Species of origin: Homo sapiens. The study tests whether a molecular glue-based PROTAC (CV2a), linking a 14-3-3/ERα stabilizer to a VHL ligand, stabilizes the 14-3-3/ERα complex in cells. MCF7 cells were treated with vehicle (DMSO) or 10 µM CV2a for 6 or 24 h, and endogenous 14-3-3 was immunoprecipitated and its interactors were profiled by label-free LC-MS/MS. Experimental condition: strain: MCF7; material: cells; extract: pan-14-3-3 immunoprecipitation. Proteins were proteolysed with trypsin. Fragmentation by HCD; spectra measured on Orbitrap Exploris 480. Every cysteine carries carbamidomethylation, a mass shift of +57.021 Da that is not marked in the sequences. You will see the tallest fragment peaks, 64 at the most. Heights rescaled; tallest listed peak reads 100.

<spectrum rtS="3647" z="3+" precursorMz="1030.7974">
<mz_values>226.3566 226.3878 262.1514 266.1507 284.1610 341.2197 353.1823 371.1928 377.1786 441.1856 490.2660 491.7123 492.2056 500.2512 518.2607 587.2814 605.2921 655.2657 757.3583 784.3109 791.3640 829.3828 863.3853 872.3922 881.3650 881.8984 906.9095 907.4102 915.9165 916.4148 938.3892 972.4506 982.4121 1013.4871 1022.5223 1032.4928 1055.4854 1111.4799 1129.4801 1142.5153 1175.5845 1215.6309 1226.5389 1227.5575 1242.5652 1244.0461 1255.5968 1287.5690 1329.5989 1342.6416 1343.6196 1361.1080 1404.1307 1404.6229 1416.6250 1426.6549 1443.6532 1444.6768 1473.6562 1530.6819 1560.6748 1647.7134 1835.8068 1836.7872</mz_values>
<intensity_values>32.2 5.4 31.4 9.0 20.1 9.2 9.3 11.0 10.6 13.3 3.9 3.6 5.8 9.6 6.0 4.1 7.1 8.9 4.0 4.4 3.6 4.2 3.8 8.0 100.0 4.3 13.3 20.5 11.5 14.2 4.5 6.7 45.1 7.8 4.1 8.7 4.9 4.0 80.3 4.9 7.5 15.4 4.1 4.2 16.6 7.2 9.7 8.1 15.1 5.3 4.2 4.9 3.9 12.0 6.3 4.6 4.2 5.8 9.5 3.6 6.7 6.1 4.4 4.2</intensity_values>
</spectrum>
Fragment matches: [(262.1514, "y2 +SR"), (377.1786, "y3 +D"), (492.2056, "y4 +D"), (655.2657, "y5 +Y"), (784.3109, "y6 +E"), (881.3650, "y7 +P"), (441.1856, "y7++"), (982.4121, "y8 +T"), (491.7123, "y8++"), (1129.4801, "y9 +F"), (1242.5652, "y10 +I"), (1329.5989, "y11 +S"), (1416.6250, "y12 +S"), (1473.6562, "y13 +G"), (1560.6748, "y14 +S"), (1647.7134, "y15 +S"), (1835.8068, "y17 +ST"), (1404.1307, "y26++"), (284.1610, "b3 +SPV"), (371.1928, "b4 +S"), (518.2607, "b5 +F"), (605.2921, "b6 +S"), (1055.4854, "b10"), (1142.5153, "b11 +S"), (1255.5968, "b12 +L"), (1342.6416, "b13 +S"), (1111.4799, "y9-H2O"), (266.1507, "b3-H2O"), (353.1823, "b4-H2O"), (500.2512, "b5-H2O"), (587.2814, "b6-H2O"), (872.3922, "b18-H2O++"), (915.9165, "b19-H2O++"), (972.4506, "b20-H2O++"), (490.2660, "a5"), (916.4148, "b19-H2O++ isotope"), (1404.6229, "y26++ isotope")]
Suggested sequence: SPVSFSPTDHSLSTSSGSSIFTPEYDDSR
P(correct): 0.99
Modified residues: none
Theoretical neutral mass: 3089.3738 Da
Precursor mass error: -1.1 ppm
Explained intensity: 72%
Backbone bonds with an ion: 22 of 28
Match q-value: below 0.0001
Organism: Homo sapiens
Order taken from the database: S1-V3, P7-H10, S28-R29